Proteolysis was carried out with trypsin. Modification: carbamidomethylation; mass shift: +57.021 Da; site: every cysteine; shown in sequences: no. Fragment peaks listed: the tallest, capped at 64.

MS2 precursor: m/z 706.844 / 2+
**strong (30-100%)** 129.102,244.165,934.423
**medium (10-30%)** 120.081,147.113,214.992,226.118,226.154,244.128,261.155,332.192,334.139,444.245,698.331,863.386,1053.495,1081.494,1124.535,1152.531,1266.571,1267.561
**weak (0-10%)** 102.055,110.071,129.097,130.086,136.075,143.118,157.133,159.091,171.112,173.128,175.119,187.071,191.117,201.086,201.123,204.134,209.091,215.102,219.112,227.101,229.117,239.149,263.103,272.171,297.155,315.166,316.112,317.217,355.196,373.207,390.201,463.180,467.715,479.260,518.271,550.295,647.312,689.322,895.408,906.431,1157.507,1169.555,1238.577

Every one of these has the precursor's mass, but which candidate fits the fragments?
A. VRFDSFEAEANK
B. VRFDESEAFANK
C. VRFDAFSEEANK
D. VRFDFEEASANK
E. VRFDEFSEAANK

Option B: VRFDESEAFANK.

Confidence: 99%
Fragment ions:
mz,ion
129.102,y1-H2O
934.423,b8
1152.531,b10
120.081,imm. F
1081.494,b9
147.113,y1
261.155,y2
863.386,b7
1124.535,a10
332.192,y3
698.331,prec-NH3++
1053.495,a9
1266.571,b11
244.128,y2-NH3
518.271,b4
263.103,int. FD
130.086,y1-NH3
239.149,b2-NH3
467.715,b8++
479.260,y4
906.431,a8
201.086,int. EA
1157.507,y10
191.117,int. AF-CO
102.055,imm. E
647.312,b5
1238.577,a11
550.295,y5
895.408,y8
315.166,y3-NH3
219.112,int. AF